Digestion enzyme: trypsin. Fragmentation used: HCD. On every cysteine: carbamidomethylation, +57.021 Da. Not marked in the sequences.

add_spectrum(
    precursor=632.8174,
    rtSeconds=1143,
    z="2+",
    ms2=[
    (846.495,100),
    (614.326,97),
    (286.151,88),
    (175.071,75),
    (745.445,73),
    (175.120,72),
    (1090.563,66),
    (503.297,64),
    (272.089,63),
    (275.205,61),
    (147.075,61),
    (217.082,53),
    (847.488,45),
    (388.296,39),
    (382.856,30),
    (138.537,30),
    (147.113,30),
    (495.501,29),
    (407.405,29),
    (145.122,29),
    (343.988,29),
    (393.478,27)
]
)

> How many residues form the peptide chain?
A total of 11 residues.

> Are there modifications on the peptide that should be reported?
No, none to report.

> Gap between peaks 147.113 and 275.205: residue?
The observed gap, 128.092, agrees with the residue mass of lysine (K), 128.095.

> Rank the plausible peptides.
1. SSDETLEDIKK (confident, 99%)

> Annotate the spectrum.
y1: 147.113
y2: 275.205
y3: 388.296
y6: 745.445
y7: 846.495
y9: 1090.563
b2: 175.071
b3-18: 272.089
a2: 147.075

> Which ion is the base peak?
The identity of the m/z 846.495 peak is y7: the last 7 residues (TLEDIKK), charge 1+.

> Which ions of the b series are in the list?
b2.

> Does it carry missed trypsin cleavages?
1 skipped, after K10.

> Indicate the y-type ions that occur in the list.
y1, y2, y3, y6, y7 and y9.